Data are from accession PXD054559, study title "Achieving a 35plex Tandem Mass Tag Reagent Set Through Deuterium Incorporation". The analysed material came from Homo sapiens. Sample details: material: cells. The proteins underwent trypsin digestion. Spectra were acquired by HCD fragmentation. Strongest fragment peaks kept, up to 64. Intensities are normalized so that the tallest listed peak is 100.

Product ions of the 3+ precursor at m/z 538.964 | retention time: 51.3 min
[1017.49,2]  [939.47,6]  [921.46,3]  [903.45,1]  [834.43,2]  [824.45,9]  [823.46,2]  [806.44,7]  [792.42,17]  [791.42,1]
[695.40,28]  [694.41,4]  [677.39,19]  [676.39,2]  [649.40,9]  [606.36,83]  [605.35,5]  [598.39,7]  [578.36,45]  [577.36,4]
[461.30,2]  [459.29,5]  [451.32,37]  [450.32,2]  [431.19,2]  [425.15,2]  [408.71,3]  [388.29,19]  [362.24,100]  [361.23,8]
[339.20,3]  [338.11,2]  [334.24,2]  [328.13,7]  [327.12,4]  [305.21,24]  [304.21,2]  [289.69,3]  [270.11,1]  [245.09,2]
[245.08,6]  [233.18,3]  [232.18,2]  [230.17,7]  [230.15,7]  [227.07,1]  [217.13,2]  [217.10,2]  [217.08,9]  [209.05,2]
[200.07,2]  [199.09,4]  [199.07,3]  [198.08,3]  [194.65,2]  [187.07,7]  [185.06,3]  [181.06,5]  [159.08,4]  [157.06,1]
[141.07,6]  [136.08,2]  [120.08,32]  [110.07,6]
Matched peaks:
120.08	imm F
159.08	int(AD-CO)
187.07	int(AD)
199.07	int(DE[Dehydrated]-CO)
209.05	int(DE[Dehydrated]-H2O)
227.07	int(DE[Dehydrated])
305.21	intact tag
334.24	a1
362.24	b1
431.19	int(PFAD)
451.32	y1
459.29	b2
578.36	a3
598.39	y2
606.36	b3
649.40	a4
677.39	b4
695.40	y3-NH3
792.42	b5
806.44	y4-NH3
823.46	y4
903.45	b6
921.46	y5-NH3
1017.49	b7
Proposed sequence: [TMTpro]-GPFADE[Dehydrated]NFK[TMTpro], probability 90%
Chemical formula: C63[13C]14H113N13[15N]4O20
Monoisotopic mass: 1613.8699 Da
Explained intensity: 73%
Backbone bonds with an ion: 8 of 8
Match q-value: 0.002
Protein match: Peptidyl-prolyl cis-trans isomerase H (PPIH, O43447)
Location: 93-101
Taxon: Homo sapiens